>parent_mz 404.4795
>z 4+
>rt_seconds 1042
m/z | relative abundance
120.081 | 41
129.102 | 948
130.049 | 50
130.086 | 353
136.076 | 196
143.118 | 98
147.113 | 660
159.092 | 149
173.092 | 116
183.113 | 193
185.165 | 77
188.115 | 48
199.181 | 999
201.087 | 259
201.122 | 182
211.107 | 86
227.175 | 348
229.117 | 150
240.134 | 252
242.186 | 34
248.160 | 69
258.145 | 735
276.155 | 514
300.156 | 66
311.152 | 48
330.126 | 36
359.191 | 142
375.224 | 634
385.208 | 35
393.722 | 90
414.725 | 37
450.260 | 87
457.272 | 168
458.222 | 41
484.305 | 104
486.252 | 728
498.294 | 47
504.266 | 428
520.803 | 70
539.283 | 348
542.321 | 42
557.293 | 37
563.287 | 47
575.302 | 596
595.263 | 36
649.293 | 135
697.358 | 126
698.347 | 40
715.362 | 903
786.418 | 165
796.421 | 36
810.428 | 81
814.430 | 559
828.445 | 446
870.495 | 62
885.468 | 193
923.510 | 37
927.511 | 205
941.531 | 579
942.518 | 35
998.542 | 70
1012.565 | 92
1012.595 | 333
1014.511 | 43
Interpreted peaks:
129.102  y(1)-H2O
130.086  y(1)-NH3
147.113  y(1)
173.092  internal EA-CO
188.115  y(3)²⁺
199.181  a(2)
201.087  internal EA
201.122  internal EV-CO
211.107  internal EV-H2O
227.175  b(2)
229.117  internal EV
242.186  internal LK
258.145  y(2)-H2O
276.155  y(2)
300.156  internal EAV
375.224  y(3)
458.222  internal KEEA
486.252  y(4)-H2O
504.266  y(4)
520.803  b(9)²⁺
557.293  y(5)-H2O
575.302  y(5)
870.495  b(7)
923.510  b(8)-H2O
941.531  b(8)
Possible sequences:
* LLKEKEEAVAEVEK (99%)
Formula: C71H123N17O25
Precursor mass error: +0.8 ppm
Share of listed intensity explained: 60%
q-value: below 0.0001
Protein match: Intracellular protein transport protein (SMACR_02371, A0A8S8ZQM3)
Location: 964-977
Precursor neutral mass: 1613.889 Da
Residues whose order the peaks leave open: K3-E7

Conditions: Species: Sordaria macrospora. The sample: strain: R19027 (wild type); genotype: wild type; genome: PRJNA391581; material: mycelium; time: 7 days; medium: BMM liquid medium; method: trypsin digestion, pH 8. Proteins were subjected to digestion with trypsin.